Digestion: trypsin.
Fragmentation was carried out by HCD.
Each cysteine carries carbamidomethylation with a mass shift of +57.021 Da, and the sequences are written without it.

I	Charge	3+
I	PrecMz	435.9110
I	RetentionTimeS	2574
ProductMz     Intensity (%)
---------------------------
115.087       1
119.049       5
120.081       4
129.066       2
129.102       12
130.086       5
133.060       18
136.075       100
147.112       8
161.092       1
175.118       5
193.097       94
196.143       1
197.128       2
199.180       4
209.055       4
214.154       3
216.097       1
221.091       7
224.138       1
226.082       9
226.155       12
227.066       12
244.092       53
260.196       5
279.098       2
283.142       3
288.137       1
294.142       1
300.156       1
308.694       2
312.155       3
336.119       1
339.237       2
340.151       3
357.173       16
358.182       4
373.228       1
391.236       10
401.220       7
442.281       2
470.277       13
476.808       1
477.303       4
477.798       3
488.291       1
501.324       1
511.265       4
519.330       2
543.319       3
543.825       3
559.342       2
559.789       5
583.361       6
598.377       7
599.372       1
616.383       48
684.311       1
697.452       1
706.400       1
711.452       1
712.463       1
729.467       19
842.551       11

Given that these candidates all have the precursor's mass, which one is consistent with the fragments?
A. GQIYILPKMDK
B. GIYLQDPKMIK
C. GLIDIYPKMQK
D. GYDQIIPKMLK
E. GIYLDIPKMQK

Option: D; peptide: GYDQIIPKMLK.

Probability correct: 0.99
Annotation: 129.102 -> y_1-H2O, 130.086 -> y_1-NH3, 136.075 -> Y immonium, 147.112 -> y_1, 193.097 -> a_2, 216.097 -> int. DQ-CO, 221.091 -> b_2, 226.155 -> int. PK, 244.092 -> int. DQ, 260.196 -> y_2, 279.098 -> int. YD, 308.694 -> y_5 2+, 336.119 -> b_3, 339.237 -> int. IPK, 357.173 -> int. DQI, 373.228 -> y_3-H2O, 391.236 -> y_3, 470.277 -> int. IPKM, 501.324 -> y_4-H2O, 519.330 -> y_4, 543.319 -> y_9 2+, 543.825 -> y_9 2+ isotope, 616.383 -> y_5, 729.467 -> y_6, 842.551 -> y_7